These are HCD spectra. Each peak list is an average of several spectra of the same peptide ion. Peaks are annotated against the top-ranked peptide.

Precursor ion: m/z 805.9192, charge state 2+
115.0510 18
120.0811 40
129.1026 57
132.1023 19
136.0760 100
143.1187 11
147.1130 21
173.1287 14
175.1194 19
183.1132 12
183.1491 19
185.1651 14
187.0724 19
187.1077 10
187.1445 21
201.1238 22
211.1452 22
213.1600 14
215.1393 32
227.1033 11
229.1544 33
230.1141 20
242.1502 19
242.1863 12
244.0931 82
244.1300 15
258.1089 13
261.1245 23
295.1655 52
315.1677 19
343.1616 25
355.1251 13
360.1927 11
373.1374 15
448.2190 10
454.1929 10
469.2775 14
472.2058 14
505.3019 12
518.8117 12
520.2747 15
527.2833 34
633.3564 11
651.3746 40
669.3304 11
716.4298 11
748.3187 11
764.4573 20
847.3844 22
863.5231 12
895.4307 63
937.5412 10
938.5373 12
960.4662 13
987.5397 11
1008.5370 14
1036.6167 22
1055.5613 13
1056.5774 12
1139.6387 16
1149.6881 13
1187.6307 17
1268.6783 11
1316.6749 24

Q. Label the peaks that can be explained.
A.
- y(1) +L, 132.10
- y(2) +Y, 295.17
- y(5) +KVE, 651.37
- y(6) +I, 764.46
- y(7) +V, 863.52
- y(9) +FE, 1139.64
- y(10) +E, 1268.68
- b(2) +GG, 115.05
- b(3) +E, 244.09
- b(4) +V, 343.16
- b(5) +E, 472.21
- b(7) +FE, 748.32
- b(8) +V, 847.38
- b(9) +I, 960.47
- b(11) +KV, 1187.63
- b(12) +E, 1316.67
- y(5)-H2O, 633.36
- b(5)-H2O, 454.19
- a(4), 315.17
- internal VI-CO, 185.17
- internal GE, 187.07
- internal VI, 213.16
- internal IK, 242.19
- internal KVEY, 520.27
- immonium F, 120.08
- immonium Y, 136.08

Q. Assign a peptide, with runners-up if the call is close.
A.
* GGEVEFEVIKVEYL (prob. 0.99)

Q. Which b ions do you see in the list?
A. b2, b3, b4, b5, b7, b8, b9, b11 and b12.